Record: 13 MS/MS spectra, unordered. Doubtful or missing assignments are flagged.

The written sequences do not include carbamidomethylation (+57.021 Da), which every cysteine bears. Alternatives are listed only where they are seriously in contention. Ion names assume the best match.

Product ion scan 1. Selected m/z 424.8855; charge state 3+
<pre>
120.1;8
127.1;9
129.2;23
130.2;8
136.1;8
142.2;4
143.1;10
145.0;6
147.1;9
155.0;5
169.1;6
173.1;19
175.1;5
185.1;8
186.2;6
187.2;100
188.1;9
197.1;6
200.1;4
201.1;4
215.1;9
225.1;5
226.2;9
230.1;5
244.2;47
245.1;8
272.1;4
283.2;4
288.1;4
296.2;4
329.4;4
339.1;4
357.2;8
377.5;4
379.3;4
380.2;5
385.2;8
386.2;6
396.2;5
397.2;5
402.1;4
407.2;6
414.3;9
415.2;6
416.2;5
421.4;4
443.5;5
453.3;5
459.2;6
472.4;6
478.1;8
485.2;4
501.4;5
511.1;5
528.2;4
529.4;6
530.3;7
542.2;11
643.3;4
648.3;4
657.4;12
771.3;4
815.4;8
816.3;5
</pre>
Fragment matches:
147.1,y1
244.2,y2
357.2,y3
542.2,y5
657.4,y6
215.1,b2
272.1,b3
226.2,y2-H2O
197.1,b2-H2O
187.2,a2
Candidate: TLGDDNN[Deamidated]GKIPK [high]
Bonds covered: 7 of 11; Neutral mass: 1271.635 Da; Stretches of unproven order: T1-L2, D4-N6, G8-K9

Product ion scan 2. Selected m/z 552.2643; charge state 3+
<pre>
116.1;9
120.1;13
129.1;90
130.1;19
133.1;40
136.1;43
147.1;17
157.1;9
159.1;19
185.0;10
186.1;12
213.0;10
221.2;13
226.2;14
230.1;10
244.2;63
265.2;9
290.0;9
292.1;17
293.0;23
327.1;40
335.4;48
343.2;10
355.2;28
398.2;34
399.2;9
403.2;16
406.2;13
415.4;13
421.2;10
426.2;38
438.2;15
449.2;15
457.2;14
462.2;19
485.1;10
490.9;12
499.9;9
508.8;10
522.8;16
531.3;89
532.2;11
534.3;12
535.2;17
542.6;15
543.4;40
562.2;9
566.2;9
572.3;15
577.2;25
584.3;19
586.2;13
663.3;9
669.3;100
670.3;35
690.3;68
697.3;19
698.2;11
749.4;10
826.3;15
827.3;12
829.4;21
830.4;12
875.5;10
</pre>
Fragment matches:
147.1,y1
244.2,y2
343.2,y3
457.2,y4
572.3,y5
669.3,y6
335.4,y6++
829.4,y7
415.4,y7++
292.1,b2
584.3,b4
826.3,b6
129.1,y1-H2O
226.2,y2-H2O
438.2,b3-NH3
566.2,b4-H2O
697.3,b5 or b11-H2O++
136.1,immonium Y
670.3,y6 isotope
830.4,y7 isotope
Candidate: YKYEIECPDNVPK [high]
Bonds covered: 9 of 12; Neutral mass: 1653.771 Da; Stretches of unproven order: Y1-K2, Y3-E4, I5-E6

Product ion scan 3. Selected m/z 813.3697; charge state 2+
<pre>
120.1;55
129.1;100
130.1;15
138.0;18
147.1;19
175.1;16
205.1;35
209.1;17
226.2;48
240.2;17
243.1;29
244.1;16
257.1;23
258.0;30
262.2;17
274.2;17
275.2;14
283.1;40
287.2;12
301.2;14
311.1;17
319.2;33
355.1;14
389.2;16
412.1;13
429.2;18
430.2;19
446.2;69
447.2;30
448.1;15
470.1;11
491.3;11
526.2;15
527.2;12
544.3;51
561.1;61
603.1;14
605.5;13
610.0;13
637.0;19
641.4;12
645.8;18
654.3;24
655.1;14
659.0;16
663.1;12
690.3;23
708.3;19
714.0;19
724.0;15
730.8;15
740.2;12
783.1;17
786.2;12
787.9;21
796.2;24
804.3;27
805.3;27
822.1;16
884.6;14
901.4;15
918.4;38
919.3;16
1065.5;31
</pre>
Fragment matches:
147.1,y1
275.2,y2
389.2,y3
446.2,y4
918.4,y8
1065.5,y9
654.3,y11++
205.1,b2
319.2,b3
708.3,b6
129.1,y1-H2O
257.1,y2-H2O
901.4,y8-NH3
301.2,b3-H2O
430.2,b4-NH3
544.3,b5-NH3
429.2,b4-H2O or y4-NH3
561.1,y5 or b5
690.3,y6 or b6-H2O
919.3,y8 isotope
Candidate: FGNKNFNNEN[Deamidated]GNQK [fairly high]
Bonds covered: 8 of 13; Neutral mass: 1624.725 Da; Stretches of unproven order: F1-G2, K4-N5, N7-N10

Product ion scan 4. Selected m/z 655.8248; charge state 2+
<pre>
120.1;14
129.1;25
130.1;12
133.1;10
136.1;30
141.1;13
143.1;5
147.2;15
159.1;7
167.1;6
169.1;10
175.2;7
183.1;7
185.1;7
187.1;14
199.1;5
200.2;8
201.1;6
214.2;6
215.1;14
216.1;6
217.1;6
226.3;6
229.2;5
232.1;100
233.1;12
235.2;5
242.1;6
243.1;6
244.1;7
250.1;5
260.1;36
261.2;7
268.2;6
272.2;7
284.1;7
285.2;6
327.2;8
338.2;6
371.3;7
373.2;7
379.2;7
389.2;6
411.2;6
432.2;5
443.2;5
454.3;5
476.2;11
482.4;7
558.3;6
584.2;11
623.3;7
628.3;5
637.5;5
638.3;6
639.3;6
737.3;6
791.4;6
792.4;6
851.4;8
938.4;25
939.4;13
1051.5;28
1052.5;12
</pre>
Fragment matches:
147.2,y1
260.1,y2
389.2,y3
476.2,y4
623.3,y5
737.3,y6
851.4,y7
938.4,y8
1051.5,y9
373.2,b3
129.1,y1-H2O
243.1,y2-NH3
371.3,y3-H2O
133.1,a1
232.1,a2
432.2,a4
120.1,immonium F
939.4,y8 isotope
1052.5,y9 isotope
Candidate: CVLSNNFSEIK [high]
Bonds covered: 9 of 10; Neutral mass: 1309.635 Da; Stretches of unproven order: C1-V2

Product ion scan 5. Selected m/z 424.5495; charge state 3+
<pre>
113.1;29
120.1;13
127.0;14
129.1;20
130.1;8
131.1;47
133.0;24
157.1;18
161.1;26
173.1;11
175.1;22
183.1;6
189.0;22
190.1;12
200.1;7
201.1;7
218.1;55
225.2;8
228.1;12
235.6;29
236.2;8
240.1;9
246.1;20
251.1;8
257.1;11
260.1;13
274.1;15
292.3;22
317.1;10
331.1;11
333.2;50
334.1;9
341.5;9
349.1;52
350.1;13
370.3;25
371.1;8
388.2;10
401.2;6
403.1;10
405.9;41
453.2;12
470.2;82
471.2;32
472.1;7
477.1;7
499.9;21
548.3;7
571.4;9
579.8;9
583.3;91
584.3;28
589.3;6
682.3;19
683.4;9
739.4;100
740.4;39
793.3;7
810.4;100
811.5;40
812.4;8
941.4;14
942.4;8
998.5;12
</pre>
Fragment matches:
175.1,y1
246.1,y2
333.2,y3
470.2,y4
235.6,y4++
583.3,y5
292.3,y5++
682.3,y6
739.4,y7
370.3,y7++
810.4,y8
405.9,y8++
941.4,y9
998.5,y10
499.9,y10++
579.8,y11++
274.1,b2
331.1,b3
157.1,y1-H2O
453.2,y4-NH3
793.3,y8-NH3
228.1,y2-H2O or y6+++
584.3,y5 isotope
683.4,y6 isotope
740.4,y7 isotope
811.5,y8 isotope
942.4,y9 isotope
Candidate: ICGMAGVLHSAR [high]
Bonds covered: 11 of 11; Neutral mass: 1270.627 Da; Stretches of unproven order: none

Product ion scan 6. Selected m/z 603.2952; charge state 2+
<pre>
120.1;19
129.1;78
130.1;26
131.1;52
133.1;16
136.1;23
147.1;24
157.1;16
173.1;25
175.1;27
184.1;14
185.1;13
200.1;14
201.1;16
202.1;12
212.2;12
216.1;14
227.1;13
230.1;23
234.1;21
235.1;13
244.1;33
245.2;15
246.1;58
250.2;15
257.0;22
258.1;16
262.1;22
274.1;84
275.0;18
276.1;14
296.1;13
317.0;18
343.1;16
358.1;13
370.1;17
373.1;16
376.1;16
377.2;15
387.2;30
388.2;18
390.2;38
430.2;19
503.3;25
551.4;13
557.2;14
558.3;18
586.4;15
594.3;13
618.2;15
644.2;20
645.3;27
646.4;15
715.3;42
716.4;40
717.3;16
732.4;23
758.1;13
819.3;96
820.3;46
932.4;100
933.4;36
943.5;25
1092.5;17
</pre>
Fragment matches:
147.1,y1
276.1,y2
390.2,y3
503.3,y4
618.2,y5
732.4,y6
819.3,y7
932.4,y8
1092.5,y9
274.1,b2
387.2,b3
129.1,y1-H2O
373.1,y3-NH3
715.3,y6-NH3
246.1,a2
594.3,prec-H2O++
820.3,y7 isotope
933.4,y8 isotope
Candidate: ICISNDINEK [high]
Bonds covered: 9 of 9; Neutral mass: 1204.576 Da; Stretches of unproven order: none

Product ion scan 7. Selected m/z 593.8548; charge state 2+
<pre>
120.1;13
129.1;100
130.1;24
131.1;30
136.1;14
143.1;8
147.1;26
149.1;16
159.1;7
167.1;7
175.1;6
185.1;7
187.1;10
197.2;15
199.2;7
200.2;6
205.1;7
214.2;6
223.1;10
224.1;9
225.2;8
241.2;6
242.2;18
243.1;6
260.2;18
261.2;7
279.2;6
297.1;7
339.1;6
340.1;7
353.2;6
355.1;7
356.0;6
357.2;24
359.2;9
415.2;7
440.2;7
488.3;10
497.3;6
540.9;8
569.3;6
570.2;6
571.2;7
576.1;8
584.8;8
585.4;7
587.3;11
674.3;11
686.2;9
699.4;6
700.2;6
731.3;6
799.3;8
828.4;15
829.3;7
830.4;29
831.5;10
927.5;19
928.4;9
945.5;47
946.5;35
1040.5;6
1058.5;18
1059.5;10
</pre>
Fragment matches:
147.1,y1
260.2,y2
359.2,y3
488.3,y4
587.3,y5
674.3,y6
830.4,y8
945.5,y9
1058.5,y10
242.2,b2
357.2,b3
699.4,b7
828.4,b8
927.5,b9
129.1,y1-H2O
569.3,y5-H2O
339.1,b3-H2O
340.1,b3-NH3
214.2,a2
584.8,prec-H2O++
829.3,b8 isotope
831.5,y8 isotope
946.5,y9 isotope
1059.5,y10 isotope
Candidate: KLN[Deamidated]GVSVEVIK [high]
Bonds covered: 9 of 10; Neutral mass: 1185.695 Da; Stretches of unproven order: G4-V5

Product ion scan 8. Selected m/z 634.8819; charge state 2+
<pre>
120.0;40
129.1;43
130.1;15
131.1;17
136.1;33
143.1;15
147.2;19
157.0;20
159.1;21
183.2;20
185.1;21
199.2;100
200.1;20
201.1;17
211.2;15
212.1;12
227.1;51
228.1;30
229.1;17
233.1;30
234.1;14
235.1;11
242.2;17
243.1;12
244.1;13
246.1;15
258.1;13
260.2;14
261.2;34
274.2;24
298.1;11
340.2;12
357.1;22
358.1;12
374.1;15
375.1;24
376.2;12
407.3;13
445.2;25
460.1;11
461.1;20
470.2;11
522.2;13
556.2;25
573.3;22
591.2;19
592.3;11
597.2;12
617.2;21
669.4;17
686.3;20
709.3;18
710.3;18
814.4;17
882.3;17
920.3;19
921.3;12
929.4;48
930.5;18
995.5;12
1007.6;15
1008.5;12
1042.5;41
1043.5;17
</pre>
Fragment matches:
147.2,y1
261.2,y2
374.1,y3
445.2,y4
573.3,y5
686.3,y6
814.4,y7
929.4,y8
1042.5,y9
227.1,b2
340.2,b3
129.1,y1-H2O
357.1,y3-NH3
669.4,y6-NH3
199.2,a2
930.5,y8 isotope
1043.5,y9 isotope
Candidate: LLIN[Deamidated]QIQALNK [high]
Bonds covered: 9 of 10; Neutral mass: 1267.749 Da; Stretches of unproven order: none

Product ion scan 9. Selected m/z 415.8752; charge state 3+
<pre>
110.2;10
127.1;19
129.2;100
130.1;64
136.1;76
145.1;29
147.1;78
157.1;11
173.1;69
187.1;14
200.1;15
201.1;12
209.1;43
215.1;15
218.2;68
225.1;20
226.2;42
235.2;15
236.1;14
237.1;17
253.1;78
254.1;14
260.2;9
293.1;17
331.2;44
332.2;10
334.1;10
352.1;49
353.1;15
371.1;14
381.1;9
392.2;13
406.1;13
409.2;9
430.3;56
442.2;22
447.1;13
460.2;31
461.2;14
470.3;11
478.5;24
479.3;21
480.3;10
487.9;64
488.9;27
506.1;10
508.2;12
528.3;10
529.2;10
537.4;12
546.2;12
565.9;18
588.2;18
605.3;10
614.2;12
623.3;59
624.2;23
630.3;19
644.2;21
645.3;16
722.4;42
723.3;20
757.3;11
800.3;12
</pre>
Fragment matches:
147.1,y1
218.2,y2
331.2,y3
460.2,y4
722.4,y6
430.3,y7++
487.9,y8++
537.4,y9++
565.9,y10++
173.1,b2
129.2,y1-H2O
200.1,y2-H2O
442.2,y4-H2O
145.1,a2
623.3,b6 or y5
136.1,immonium Y
723.3,y6 isotope
Candidate: N[Deamidated]GVDHVYELAK [high]
Bonds covered: 9 of 10; Neutral mass: 1244.604 Da; Stretches of unproven order: V6-Y7

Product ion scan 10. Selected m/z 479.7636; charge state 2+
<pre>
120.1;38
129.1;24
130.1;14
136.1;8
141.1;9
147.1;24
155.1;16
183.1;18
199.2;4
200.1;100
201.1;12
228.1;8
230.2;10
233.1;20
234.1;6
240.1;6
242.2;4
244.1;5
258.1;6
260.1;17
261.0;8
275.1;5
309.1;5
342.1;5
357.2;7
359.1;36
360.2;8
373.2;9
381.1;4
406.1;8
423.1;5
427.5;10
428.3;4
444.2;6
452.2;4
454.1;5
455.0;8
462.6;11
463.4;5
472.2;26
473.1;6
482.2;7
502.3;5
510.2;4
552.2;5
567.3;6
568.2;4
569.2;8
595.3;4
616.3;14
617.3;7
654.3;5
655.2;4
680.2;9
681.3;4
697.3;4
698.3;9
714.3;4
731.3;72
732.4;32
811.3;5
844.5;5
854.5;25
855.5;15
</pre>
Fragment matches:
147.1,y1
260.1,y2
373.2,y3
502.3,y4
309.1,y5++
731.3,y6
844.5,y7
228.1,b2
342.1,b3
129.1,y1-H2O
242.2,y2-H2O
714.3,y6-NH3
569.2,b5-NH3
200.1,a2
732.4,y6 isotope
Candidate: NINN[Deamidated]Q[Deamidated]LIK [low] or NIN[Deamidated]NQ[Deamidated]LIK [very low] or NIN[Deamidated]N[Deamidated]QLIK [very low]
These differ only in where the modification sits.
Neutral mass: 957.513 Da

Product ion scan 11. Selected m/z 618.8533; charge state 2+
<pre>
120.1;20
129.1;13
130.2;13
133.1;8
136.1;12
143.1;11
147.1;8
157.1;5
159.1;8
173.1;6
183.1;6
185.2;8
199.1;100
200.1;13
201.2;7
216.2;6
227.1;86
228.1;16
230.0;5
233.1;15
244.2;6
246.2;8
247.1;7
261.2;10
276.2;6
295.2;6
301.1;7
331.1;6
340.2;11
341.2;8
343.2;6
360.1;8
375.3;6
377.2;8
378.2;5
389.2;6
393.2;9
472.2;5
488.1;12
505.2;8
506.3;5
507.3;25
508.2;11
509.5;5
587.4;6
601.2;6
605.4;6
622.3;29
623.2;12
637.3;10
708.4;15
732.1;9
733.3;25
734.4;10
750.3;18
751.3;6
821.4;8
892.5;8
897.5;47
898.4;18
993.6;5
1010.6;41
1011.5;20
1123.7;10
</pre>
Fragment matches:
147.1,y1
246.2,y2
393.2,y3
507.3,y4
622.3,y5
750.3,y6
897.5,y7
1010.6,y8
1123.7,y9
227.1,b2
340.2,b3
129.1,y1-H2O
375.3,y3-H2O
605.4,y5-NH3
733.3,y6-NH3
199.1,a2
587.4,a5
120.1,immonium F
508.2,y4 isotope
623.2,y5 isotope
734.4,y6-NH3 isotope
751.3,y6 isotope
898.4,y7 isotope
1011.5,y8 isotope
Candidate: ILLFQN[Deamidated]NFVK [medium] or ILLFQNN[Deamidated]FVK [very low]
These differ only in where the modification sits.
Neutral mass: 1235.692 Da

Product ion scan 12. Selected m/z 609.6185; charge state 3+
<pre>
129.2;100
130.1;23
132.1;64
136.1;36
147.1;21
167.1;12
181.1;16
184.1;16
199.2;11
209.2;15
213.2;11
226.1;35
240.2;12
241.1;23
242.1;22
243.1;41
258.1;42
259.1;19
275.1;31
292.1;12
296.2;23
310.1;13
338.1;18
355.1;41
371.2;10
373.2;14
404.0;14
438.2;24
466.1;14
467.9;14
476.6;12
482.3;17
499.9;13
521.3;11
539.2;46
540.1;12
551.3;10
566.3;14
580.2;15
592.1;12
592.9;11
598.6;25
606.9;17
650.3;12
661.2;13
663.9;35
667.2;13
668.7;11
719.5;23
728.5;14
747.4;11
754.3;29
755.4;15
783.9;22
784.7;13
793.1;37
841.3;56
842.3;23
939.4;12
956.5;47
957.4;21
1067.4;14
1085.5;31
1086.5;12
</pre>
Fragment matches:
147.1,y1
275.1,y2
438.2,y3
539.2,y4
667.2,y5
754.3,y6
841.3,y7
956.5,y8
1085.5,y9
663.9,y11++
728.5,y12++
793.1,y13++
243.1,b2
258.1,y2-NH3
650.3,y5-NH3
939.4,y8-NH3
1067.4,y9-H2O
719.5,y12-H2O++
355.1,b3-NH3
136.1,immonium Y
540.1,y4 isotope
755.4,y6 isotope
842.3,y7 isotope
957.4,y8 isotope
1086.5,y9 isotope
Candidate: NQEEIKEN[Deamidated]SSQTYQK [fairly high] or NQEEIKENSSQ[Deamidated]TYQK [very low]
These differ only in where the modification sits.
Bonds covered: 12 of 14; Neutral mass: 1825.834 Da; Stretches of unproven order: N1-Q2, I5-K6

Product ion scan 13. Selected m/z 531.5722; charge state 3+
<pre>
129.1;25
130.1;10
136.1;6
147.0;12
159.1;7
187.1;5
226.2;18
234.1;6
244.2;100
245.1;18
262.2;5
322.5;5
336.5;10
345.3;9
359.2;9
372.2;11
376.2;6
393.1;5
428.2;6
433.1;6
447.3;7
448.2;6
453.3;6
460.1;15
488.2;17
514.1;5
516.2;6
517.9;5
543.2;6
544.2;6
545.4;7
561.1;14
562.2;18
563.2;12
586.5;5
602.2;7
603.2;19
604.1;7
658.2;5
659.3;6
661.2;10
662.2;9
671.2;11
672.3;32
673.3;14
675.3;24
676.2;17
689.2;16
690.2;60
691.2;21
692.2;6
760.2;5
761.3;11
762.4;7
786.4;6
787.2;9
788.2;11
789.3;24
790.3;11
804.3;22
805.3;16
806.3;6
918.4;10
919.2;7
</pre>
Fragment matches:
147.0,y1
244.2,y2
561.1,y5
675.3,y6
804.3,y7
661.2,y12++
488.2,b4
603.2,b5
690.2,b6
789.3,b7
918.4,b8
129.1,y1-H2O
226.2,y2-H2O
543.2,y5-H2O
672.3,b6-H2O
359.2,y3 or b3
604.1,b5 isotope
673.3,b6-H2O isotope
691.2,b6 isotope
790.3,b7 isotope
919.2,b8 isotope
Candidate: DRSEN[Deamidated]SVENTTDPK [fairly high] or DRSENSVEN[Deamidated]TTDPK [very low]
These differ only in where the modification sits.
Bonds covered: 9 of 13; Neutral mass: 1591.695 Da; Stretches of unproven order: D1-R2, S3-E4, T10-D12

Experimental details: Sample origin: Plasmodium berghei anka. Fragment m/z values are accurate only to about 0.5.